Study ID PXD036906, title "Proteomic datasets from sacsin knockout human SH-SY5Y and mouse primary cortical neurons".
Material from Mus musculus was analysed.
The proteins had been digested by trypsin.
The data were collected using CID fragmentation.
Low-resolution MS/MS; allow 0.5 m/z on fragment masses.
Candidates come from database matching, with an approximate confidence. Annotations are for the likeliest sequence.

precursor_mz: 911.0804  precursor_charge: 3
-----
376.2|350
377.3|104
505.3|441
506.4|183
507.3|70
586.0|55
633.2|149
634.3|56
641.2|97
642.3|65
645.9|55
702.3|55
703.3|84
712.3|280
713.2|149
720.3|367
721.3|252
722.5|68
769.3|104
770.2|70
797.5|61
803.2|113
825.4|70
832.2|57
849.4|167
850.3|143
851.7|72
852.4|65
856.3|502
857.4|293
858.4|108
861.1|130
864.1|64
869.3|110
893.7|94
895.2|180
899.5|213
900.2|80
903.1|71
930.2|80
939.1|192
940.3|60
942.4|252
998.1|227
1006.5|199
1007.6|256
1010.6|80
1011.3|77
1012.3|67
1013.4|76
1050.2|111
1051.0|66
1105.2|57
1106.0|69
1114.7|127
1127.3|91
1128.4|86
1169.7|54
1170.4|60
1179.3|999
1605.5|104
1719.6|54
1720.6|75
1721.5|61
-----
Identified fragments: y1 +K[TMT6plex] at 376.2, y2 +E at 505.3, y3 +Q at 633.2, y4 +S at 720.3, y5 +E at 849.4, y7 +DY at 1127.3, y8(2+) +Y at 645.9, y15(2+) at 1010.6, b4 at 641.2, b5 +A at 712.3, b6 +G at 769.3, b7 +S at 856.3, b13(2+) at 803.2, b14 +D at 1719.6, b15(2+) +Y at 942.4, b16(2+) +E at 1006.5, b17(2+) +S at 1050.2, y4-H2O at 702.3, y4-NH3 or y9(2+) at 703.3, y1 M+1 at 377.3, y2 M+1 at 506.4, y3 M+1 at 634.3, b5 M+1 at 713.2, b7 M+1 at 857.4
Ranking:
* [TMT6plex]-PENAAGSPDEEDYDYESQEK[TMT6plex], secure, 99%
Mods: a TMT 6/10/11-plex tag on the N-terminus and a TMT 6/10/11-plex tag on K20
Molecular formula: C110[13C]8H173N25[15N]2O47
Theoretical neutral mass: 2730.2186 Da
Intensity explained: 47%
Bond coverage: 12 of 19
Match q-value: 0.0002
From protein: Microtubule-associated protein 1B (Map1b, P14873)
Residues: 1871-1890
Measured neutral mass: 2730.219 Da
Order not shown by the fragments: P1-A4, P8-D12